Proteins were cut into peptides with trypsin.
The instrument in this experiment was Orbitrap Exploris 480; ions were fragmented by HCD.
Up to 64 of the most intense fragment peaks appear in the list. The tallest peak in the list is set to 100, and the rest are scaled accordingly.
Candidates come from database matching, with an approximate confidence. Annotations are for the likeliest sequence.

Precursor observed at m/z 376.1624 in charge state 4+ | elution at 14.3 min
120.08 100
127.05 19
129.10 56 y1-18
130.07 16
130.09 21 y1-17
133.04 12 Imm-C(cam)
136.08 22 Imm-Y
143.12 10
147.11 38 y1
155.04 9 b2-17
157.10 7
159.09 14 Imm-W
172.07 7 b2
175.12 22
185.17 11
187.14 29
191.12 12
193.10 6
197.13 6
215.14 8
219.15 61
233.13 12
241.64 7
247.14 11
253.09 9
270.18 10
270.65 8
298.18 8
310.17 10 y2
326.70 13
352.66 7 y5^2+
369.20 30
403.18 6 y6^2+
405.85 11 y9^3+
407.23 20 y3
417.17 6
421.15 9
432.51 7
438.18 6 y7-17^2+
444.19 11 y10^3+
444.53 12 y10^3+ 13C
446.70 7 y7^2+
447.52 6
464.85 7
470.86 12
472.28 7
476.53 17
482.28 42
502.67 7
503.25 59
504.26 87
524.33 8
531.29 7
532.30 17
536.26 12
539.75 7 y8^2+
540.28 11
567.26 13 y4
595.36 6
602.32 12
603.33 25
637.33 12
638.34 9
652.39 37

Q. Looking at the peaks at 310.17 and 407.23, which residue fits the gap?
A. A residue mass of 97.05, that of proline (P), matches the observed gap of 97.06.

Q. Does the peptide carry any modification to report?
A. Yes, the peptide bears carbamidomethylation on C9.

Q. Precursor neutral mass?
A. Applying (m/z − 1.00728) × 4 yields 1500.620 Da.

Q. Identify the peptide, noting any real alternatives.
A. GNDHWSTHC[Carbamidomethyl]PYK
Estimated probability: 0.99

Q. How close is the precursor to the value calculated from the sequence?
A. Taking 376.1624 as the calculated m/z, the error equals 0.0 ppm.

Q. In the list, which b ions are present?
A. b2.

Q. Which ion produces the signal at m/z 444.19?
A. That peak, m/z 444.19, is y10^3+: the last 10 residues (DHWSTHCPYK), charge 3+.

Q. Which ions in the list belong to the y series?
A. y1, y2, y3, y4, y5, y6, y7, y8, y9 and y10.